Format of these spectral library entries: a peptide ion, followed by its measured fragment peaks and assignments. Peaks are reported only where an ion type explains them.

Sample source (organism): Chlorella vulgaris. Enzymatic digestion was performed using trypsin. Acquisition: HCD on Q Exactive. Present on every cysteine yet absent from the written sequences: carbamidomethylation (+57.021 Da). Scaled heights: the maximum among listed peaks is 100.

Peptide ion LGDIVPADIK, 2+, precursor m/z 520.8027
129.102 [79] = y1-H2O
130.086 [34] = y1-NH3
143.118 [40] = a2
147.113 [58] = y1
171.113 [25] = b2
260.197 [43] = y2
284.124 [55] = internal PAD
286.139 [87] = b3
397.207 [25] = internal PADI
543.314 [100] = y5
642.383 [38] = y6
927.513 [21] = y9
Assignment confidence: 99%

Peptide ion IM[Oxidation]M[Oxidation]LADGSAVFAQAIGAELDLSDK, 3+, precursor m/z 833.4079
101.071 [10] = imm(Q)
120.081 [100] = imm(F)
129.102 [12] = y1-H2O
147.113 [11] = y1
200.103 [13] = internal AQ
219.112 [8] = internal FA
261.127 [8] = b2
347.171 [10] = internal FAQ
349.171 [13] = y3
408.160 [8] = b3
462.261 [9] = y4
577.282 [9] = y5
690.363 [8] = y6
819.409 [7] = y7
890.448 [11] = y8
904.386 [10] = b9-H2O
922.404 [11] = b9
947.465 [42] = y9
1021.469 [13] = b10
1060.550 [23] = y10
1131.592 [12] = y11
Assignment confidence: 99%

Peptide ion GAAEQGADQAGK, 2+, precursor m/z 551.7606
101.072 [52] = a2
102.056 [14] = imm(E)
115.087 [11] = internal AA-CO
129.066 [79] = b2
129.103 [14] = y1-H2O
143.082 [18] = internal AA
147.113 [11] = y1
158.093 [32] = internal QG-CO
173.093 [42] = internal AE-CO
186.088 [24] = internal QG
200.104 [64] = b3
201.087 [56] = internal AE
204.135 [33] = y2
240.099 [19] = internal EQ-H2O
244.094 [14] = internal DQ
257.125 [17] = internal QGA
258.108 [16] = internal EQ
275.172 [31] = y3
301.150 [14] = a4
311.136 [12] = b4-H2O
329.146 [21] = b4
372.152 [12] = internal QGAD
378.687 [14] = y8-H2O^2+
386.206 [17] = y4-NH3
403.232 [19] = y4
518.258 [23] = y5
589.294 [14] = y6
646.317 [100] = y7
756.367 [12] = y8-H2O
757.350 [56] = y8-NH3
774.376 [24] = y8
885.412 [12] = y9-H2O
903.417 [19] = y9
Assignment confidence: 99%